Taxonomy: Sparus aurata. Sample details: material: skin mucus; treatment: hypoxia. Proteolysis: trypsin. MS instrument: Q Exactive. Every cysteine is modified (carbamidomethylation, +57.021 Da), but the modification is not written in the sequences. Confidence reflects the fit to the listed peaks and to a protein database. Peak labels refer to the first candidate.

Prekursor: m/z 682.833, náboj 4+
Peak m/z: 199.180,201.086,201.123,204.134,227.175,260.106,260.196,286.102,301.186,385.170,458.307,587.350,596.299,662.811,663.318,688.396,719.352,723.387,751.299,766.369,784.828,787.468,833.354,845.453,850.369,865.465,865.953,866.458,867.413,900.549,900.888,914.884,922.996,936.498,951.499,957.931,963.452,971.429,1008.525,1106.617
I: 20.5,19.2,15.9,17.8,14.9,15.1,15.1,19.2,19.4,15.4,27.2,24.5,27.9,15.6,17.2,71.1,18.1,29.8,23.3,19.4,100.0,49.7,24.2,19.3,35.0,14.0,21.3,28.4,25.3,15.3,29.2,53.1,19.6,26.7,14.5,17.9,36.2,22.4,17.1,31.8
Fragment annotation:
ion	m/z
b13²⁺	784.83
y6	688.40
b15²⁺	914.88
y7	787.47
y4	458.31
y5	587.35
b14²⁺	833.35
b6-NH3	751.30
b16²⁺	971.43
internal-EA	201.09
internal-VT	201.12
y8	900.55
Match: GYFEDRRPSANCDPYIVTEALVR (strong, 90%)
Elemental formula: C119H182N34O38S
Monoisotopic mass: 2727.3075 Da
Backbone bonds with an ion: 7 of 22
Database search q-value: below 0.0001
Taxon: Sparus aurata
Precursor neutral mass: 2727.303 Da
Stretches of unproven order: G1-D13, A20-R23